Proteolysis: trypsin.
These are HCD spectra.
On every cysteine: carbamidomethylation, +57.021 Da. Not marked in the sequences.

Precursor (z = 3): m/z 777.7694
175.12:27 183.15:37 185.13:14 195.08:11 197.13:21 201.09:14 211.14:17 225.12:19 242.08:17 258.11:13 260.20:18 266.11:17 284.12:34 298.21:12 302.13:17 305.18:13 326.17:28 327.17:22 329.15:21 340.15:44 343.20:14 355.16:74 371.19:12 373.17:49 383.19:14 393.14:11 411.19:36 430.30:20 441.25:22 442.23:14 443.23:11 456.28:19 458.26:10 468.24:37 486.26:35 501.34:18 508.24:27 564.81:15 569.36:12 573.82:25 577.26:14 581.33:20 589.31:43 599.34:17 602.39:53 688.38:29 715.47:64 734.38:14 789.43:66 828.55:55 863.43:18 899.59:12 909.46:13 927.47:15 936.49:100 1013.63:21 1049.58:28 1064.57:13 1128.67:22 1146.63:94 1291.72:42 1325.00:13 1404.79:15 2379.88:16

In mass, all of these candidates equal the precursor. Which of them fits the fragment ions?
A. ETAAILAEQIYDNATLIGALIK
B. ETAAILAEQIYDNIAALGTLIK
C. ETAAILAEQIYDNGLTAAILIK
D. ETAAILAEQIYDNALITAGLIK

D; ETAAILAEQIYDNALITAGLIK. Counting the matched b and y ions gives 13 for A, 12 for B, 11 for C and 16 for D.

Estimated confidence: 0.99
Assigned peaks: 260.20 (y2) | 430.30 (y4) | 501.34 (y5) | 602.39 (y6) | 715.47 (y7) | 828.55 (y8) | 899.59 (y9) | 1013.63 (y10) | 1128.67 (y11) | 1291.72 (y12) | 1404.79 (y13) | 302.13 (b3) | 373.17 (b4) | 486.26 (b5) | 599.34 (b6) | 927.47 (b9) | 284.12 (b3-H2O) | 355.16 (b4-H2O) | 468.24 (b5-H2O) | 581.33 (b6-H2O) | 909.46 (b9-H2O) | 458.26 (a5) | 298.21 (int(AIL)) | 329.15 (int(AEQ)) | 343.20 (int(ITAG)) | 371.19 (int(EQI)) | 393.14 (int(YDN))